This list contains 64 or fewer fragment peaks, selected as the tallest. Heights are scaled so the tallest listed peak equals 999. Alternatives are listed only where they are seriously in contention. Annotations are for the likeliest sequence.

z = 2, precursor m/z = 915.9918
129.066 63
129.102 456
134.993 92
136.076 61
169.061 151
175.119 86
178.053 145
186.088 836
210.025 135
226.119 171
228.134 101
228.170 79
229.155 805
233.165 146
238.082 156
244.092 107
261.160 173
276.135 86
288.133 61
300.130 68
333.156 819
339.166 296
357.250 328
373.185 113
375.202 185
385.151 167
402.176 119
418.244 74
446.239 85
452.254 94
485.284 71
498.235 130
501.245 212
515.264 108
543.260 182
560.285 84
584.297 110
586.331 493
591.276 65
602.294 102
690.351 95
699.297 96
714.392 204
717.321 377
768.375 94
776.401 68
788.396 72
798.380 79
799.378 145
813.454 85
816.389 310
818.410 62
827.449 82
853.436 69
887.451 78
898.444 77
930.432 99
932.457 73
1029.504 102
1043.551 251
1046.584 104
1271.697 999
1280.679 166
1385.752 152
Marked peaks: b2-NH3 = 169.061, b2 = 186.088, int PQ = 226.119, int LN = 228.134, int VK = 228.170, y2 = 229.155, int FL-CO = 233.165, int FL = 261.160, int QF = 276.135, b3 = 333.156, y3 = 357.250, int PQF = 373.185, int FLN = 375.202, a4 = 418.244, b4 = 446.239, int PQFQ = 501.245, b5-NH3 = 543.260, b5 = 560.285, int PQFQT = 602.294, int PQFQTD = 717.321, b7-NH3 = 768.375, b8 = 932.457, y9 = 1046.584, y11 = 1271.697, y12 = 1385.752
Best match: GQFLNPQFQTDVVKPL
Certainty: firm
Formula: C85H131N21O24
Precursor mass error: +0.8 ppm
Matched intensity: 56%
Source protein: Translation initiation factor RLI1 (RLI1, Q03195)
Organism: Saccharomyces cerevisiae
Measured neutral mass: 1829.969 Da
Termini: one end was not made by the enzyme
Order not shown by the fragments: G1-Q2, P6-Q7, Q9-V13, P15-L16

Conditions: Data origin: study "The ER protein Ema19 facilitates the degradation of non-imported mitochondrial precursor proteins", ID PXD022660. The study's record names Chlamydomonas reinhardtii and Saccharomyces cerevisiae. Conditions of this sample: material: cell lysate; medium: full medium with 2% glucose; extract: GFP-Trap co-immunoprecipitation, on-bead tryptic digest. Cleaved with trypsin. MS used: Q Exactive HF. Charge deconvolution was applied to those fragments whose charge was readable.